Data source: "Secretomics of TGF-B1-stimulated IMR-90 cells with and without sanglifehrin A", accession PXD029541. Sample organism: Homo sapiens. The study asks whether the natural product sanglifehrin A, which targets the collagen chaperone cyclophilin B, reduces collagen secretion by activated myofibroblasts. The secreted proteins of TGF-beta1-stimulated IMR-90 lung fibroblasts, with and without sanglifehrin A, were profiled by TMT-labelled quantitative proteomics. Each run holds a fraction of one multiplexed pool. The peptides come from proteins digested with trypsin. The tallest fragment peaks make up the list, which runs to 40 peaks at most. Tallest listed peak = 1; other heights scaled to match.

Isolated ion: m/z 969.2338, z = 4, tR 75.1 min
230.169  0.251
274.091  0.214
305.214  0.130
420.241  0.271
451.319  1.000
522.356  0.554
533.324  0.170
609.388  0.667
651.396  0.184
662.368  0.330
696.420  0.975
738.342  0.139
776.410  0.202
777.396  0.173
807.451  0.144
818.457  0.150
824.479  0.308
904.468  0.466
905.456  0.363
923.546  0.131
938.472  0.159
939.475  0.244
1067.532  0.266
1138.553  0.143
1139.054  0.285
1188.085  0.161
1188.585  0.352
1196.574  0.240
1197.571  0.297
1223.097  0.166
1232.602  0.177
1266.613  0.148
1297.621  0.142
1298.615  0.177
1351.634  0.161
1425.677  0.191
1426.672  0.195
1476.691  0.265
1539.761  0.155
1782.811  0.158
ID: (tmtpro)-DIENQYETQITQIEHEVSSSGQEVQSSAK(tmtpro) with an M+1 precursor
Est. probability: 70%
Not ruled out: (tmtpro)-DIENQYETQITQIEHEVSSSGQ(deam)EVQSSAK(tmtpro) [10%]
Neutral mass: 3872.906 Da (M+1 peak)
Peaks accounted for (top candidate): whole tag at 305.214; b1 at 420.241; y1 at 451.319; y2 at 522.356; b2 at 533.324; y3 at 609.388; b3 at 662.368; y4 at 696.420; b4 at 776.410; y5-NH3 at 807.451; y5 at 824.479; b5 at 904.468; y6 at 923.546; b6 at 1067.532; b16++ at 1138.553; b16++ 13C at 1139.054; b17++ at 1188.085; b17++ 13C at 1188.585; b7 at 1196.574; b7 13C at 1197.571; b18-NH3++ at 1223.097; b19-NH3++ at 1266.613; b8 at 1297.621; b8 13C at 1298.615; b9 at 1425.677; b9 13C at 1426.672